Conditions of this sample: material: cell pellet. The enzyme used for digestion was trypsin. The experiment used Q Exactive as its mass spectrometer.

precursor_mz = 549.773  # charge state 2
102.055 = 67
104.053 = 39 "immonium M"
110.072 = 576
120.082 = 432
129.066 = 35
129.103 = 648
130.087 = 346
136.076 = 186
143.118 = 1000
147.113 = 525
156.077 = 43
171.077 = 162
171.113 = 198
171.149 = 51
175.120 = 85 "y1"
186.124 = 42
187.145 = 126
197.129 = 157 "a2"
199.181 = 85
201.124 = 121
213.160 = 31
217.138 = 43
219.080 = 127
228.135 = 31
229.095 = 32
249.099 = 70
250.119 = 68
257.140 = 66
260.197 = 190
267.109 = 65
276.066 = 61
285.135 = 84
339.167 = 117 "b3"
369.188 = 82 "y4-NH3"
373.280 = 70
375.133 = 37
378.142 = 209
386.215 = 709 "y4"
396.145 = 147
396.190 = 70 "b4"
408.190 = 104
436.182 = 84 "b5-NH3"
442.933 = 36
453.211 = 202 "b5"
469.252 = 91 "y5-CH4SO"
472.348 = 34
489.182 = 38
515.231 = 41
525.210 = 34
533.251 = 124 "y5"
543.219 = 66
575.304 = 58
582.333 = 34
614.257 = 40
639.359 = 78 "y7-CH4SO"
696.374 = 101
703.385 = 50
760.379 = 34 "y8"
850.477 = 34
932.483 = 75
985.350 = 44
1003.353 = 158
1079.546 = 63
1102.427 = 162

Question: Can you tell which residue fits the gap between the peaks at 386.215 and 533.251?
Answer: Measured gap 147.036 versus residue mass 147.035: a match to methionine (M) with oxidation.

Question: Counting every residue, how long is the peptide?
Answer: 11 residues in total.

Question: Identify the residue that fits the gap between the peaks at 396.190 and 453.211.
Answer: Subtraction gives 57.021, which matches the residue mass of glycine (G) (57.021).

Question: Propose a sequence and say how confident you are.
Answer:
- (-17.03)-QINGGLM(+15.99)PGGR: secure

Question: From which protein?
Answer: NADP-dependent alcohol dehydrogenase (HMPREF9195_02200, A0AA87TDY3, Treponema medium), residues 235 to 245 (not unique: other genes encoding it, 2).

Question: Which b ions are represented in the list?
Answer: b3, b4 and b5.

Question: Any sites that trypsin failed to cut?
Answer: Zero.

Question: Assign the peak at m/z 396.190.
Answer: That's b4 at m/z 396.190, in other words the first 4 residues (QING), charge 1+.